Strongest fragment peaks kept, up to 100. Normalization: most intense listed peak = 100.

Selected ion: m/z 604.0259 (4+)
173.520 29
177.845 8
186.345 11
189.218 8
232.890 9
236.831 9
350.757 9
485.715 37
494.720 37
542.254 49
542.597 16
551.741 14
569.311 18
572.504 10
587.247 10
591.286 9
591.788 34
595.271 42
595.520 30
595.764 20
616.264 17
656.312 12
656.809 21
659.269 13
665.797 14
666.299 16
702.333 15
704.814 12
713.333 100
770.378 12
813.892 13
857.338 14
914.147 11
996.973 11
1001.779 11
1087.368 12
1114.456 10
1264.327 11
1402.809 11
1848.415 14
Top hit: REDEEESLNEVGYDDIGGCRK
P(correct): 0.90
PTMs: none | Theoretical neutral mass: 2412.0499 Da | Mass error: +10.2 ppm | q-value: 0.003 | Protein match: Transitional endoplasmic reticulum ATPase (VCP, P55072) | Position in protein: 191-211 | Organism: Homo sapiens | Neutral mass: 2412.074 Da
Interpreted peaks:
  713.33 y13^2
  542.25 y10^2
  494.72 b8^2
  485.72 b8-H2O^2
  591.79 y11^2
  616.26 b10^2
  542.60 y15^3
  666.30 b11^2 isotope
  551.74 b9^2
  857.34 b7-H2O
  665.80 b11^2
  659.27 b5
  704.81 y13-NH3^2
  656.31 y12^2

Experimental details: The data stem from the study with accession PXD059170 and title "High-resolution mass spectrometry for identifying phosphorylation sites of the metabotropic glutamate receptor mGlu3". Source organism: Homo sapiens. Experimental condition: strain: HEK293F; material: purified mGlu3-beta-arrestin1-scFv30 protein complex; genotype: co-expression of FLAG-mGlu3, beta-arrestin1-scFv30 and GRK2; medium: SMM293-TII expression medium; time: 48 h post-transfection; extract: Fe-NTA phosphopeptide enrichment of tryptic digest. The enzyme used for digestion was trypsin. MS2 spectra: CID, acquired on Orbitrap Fusion.